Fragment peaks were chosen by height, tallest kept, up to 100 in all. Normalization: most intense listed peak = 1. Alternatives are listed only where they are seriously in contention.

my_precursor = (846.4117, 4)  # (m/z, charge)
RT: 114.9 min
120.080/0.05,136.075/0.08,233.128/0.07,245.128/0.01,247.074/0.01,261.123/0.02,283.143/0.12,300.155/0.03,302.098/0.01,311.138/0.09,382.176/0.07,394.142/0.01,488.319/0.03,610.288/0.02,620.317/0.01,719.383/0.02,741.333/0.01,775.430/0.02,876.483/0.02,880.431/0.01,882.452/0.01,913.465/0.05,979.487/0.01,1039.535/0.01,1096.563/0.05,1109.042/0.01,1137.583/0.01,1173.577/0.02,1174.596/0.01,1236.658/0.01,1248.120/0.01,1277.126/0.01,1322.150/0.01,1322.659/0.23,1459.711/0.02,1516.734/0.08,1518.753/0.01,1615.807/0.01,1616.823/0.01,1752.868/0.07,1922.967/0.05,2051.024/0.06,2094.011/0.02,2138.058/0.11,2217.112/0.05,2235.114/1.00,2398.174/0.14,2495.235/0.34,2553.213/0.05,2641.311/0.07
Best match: FYALDMFPYPSGAGLHVGHPEGYTATDIISR
How sure: near certain
Theoretical neutral mass: 3381.6128 Da
Precursor error: +1.4 ppm
Matched intensity: 89%
Protein: Leucine--tRNA ligase (leuS, P67512)
Protein's organism: Staphylococcus aureus
Neutral mass: 3381.618 Da
Assignments: 488.319 = y4+ | 775.430 = y7+ +ATD | 876.483 = y8+ +T | 1039.535 = y9+ +Y | 1096.563 = y10+ +G | 1322.659 = y12+ +PE | 1459.711 = y13+ +H | 1516.734 = y14+ +G | 1615.807 = y15+ +V | 1752.868 = y16+ +H | 1922.967 = y18+ +GL | 2051.024 = y20+ +GA | 2138.058 = y21+ +S | 2235.114 = y22+ +P | 2398.174 = y23+ +Y | 2495.235 = y24+ +P | 1248.120 = y24++ | 311.138 = b2+ +FY | 382.176 = b3+ +A | 610.288 = b5+ +LD | 741.333 = b6+ +M | 245.128 = y2-NH3+ | 2217.112 = y22-H2O+ | 283.143 = a2+ | 233.128 = internal PY-CO | 247.074 = internal DM | 261.123 = internal PY | 300.155 = internal ALD | 394.142 = internal DMF | 120.080 = F immonium | 136.075 = Y immonium | 1616.823 = y15+ 13C

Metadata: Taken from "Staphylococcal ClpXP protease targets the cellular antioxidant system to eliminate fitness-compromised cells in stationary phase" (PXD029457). Taxonomy: Staphylococcus aureus. Cleavage enzyme: trypsin. MS used: Orbitrap Fusion Lumos.